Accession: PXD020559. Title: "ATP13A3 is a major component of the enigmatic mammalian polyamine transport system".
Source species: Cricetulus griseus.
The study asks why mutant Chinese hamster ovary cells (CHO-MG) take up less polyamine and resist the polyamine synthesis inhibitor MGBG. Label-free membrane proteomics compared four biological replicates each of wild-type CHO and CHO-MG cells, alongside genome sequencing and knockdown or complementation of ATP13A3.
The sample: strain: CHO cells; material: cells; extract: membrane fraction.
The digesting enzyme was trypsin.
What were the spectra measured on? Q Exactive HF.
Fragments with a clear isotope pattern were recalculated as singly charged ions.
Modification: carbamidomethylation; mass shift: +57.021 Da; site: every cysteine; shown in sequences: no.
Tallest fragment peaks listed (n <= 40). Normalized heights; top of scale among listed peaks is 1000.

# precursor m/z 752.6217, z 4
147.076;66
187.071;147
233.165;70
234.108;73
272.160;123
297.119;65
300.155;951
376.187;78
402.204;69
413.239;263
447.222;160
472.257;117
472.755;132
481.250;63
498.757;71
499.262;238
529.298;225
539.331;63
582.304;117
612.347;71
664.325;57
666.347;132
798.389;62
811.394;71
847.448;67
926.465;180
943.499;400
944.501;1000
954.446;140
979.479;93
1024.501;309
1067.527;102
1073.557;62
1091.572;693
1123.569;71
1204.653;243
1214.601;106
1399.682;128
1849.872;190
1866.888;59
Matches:
1. AGMPHGLFNVVQGGAATGQFLCQHPDVAK: highly likely, 90%
Theoretical neutral mass: 3006.4593 Da
Mass error: -0.5 ppm
Explained intensity: 20%
Backbone bonds with an ion: 11 of 28
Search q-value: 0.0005
Fragment matches: 529.298 (y5), 666.347 (y6 +H), 954.446 (y8 +CQ), 1067.527 (y9 +L), 1214.601 (y10 +F), 1399.682 (y12 +GQ), 979.479 (y28 3+), 664.325 (b7), 811.394 (b8 +F), 1024.501 (b10 +NV), 1123.569 (b11 +V), 1866.888 (y18-H2O)